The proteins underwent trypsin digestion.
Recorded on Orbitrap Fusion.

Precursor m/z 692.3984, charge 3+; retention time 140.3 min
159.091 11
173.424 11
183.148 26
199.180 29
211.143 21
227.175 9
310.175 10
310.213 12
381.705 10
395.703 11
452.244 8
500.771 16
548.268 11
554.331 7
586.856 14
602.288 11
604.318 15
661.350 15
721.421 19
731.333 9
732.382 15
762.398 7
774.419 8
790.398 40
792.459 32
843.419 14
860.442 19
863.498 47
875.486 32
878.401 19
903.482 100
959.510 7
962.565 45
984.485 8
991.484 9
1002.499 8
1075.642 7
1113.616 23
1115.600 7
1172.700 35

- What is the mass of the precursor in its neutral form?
  2074.173 Da, from (m/z − 1.00728) × 3.

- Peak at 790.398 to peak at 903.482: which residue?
  Peak-to-peak difference 113.084; matches leucine or isoleucine (L/I), residue mass 113.084.

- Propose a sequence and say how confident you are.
  1. RYVQGWLPIVAAAQLVYK | confident

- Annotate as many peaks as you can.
  310.175 = y2, 721.421 = y6, 792.459 = y7, 863.498 = y8, 962.565 = y9, 1075.642 = y10, 1172.700 = y11, 586.856 = y11^2+, 604.318 = b5, 790.398 = b6, 395.703 = b6^2+, 903.482 = b7, 452.244 = b7^2+, 500.771 = b8^2+, 1113.616 = b9, 762.398 = a6, 875.486 = a7, 183.148 = internal LP-CO, 211.143 = internal LP, 310.213 = internal PIV, 159.091 = immonium W
Probable second peptide in the scan: ITVLTTEDELVQALTDGQK [z=3] - 548.268 = y5, 661.350 = y6, 732.382 = y7, 860.442 = y8, 959.510 = y9, 1002.499 = b9